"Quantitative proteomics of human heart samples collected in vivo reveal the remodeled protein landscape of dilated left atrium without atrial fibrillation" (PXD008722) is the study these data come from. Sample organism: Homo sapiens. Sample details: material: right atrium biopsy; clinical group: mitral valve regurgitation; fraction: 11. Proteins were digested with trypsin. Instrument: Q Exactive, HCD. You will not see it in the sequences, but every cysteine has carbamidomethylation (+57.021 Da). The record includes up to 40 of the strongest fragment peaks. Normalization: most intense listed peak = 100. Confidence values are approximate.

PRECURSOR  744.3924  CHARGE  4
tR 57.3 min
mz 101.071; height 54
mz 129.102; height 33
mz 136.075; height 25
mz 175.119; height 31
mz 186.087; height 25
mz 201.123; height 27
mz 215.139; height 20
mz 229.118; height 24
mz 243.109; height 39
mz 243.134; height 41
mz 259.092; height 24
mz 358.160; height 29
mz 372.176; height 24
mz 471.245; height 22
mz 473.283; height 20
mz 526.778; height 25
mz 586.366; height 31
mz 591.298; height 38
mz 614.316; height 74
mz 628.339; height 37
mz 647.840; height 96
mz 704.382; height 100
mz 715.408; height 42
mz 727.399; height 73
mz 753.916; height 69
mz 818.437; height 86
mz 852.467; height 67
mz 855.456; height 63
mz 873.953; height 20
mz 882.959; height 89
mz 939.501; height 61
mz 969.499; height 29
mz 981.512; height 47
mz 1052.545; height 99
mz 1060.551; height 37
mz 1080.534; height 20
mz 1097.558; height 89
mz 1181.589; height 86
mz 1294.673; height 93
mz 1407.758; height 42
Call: KLEDQLQGGQLEEVILQ[Deamidated]AEHELNLAR 0.99
PTMs: deamidation on Q17 | Precursor mass error: -0.1 ppm | Matched intensity: 95% | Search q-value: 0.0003 | From protein: NADH dehydrogenase [ubiquinone] 1 alpha subcomplex subunit 5 (NDUFA5, Q16718) | Organism: Homo sapiens | Neutral mass: 2973.540 Da | Order not fixed by the main ion series: K1-Q5, N23-A25
Peak annotations: 175.12 (y1) | 473.28 (y4) | 586.37 (y5) | 715.41 (y6) | 852.47 (y7) | 981.51 (y8) | 1052.55 (y9) | 526.78 (y9^2+) | 1181.59 (y10) | 591.30 (y10^2+) | 1294.67 (y11) | 647.84 (y11^2+) | 1407.76 (y12) | 704.38 (y12^2+) | 753.92 (y13^2+) | 818.44 (y14^2+) | 882.96 (y15^2+) | 939.50 (y16^2+) | 1060.55 (y19^2+) | 614.32 (b5) | 727.40 (b6) | 855.46 (b7) | 969.50 (b9) | 1097.56 (b10) | 873.95 (y15-H2O^2+) | 1080.53 (b10-NH3) | 186.09 (internal QG) | 201.12 (internal EV-CO) | 215.14 (internal LE-CO) | 229.12 (internal EV) | 243.11 (internal QGG) | 243.13 (internal LE) | 259.09 (internal EE) | 358.16 (internal LED) | 372.18 (internal LEE) | 471.25 (internal LEEV) | 101.07 (Imm-Q)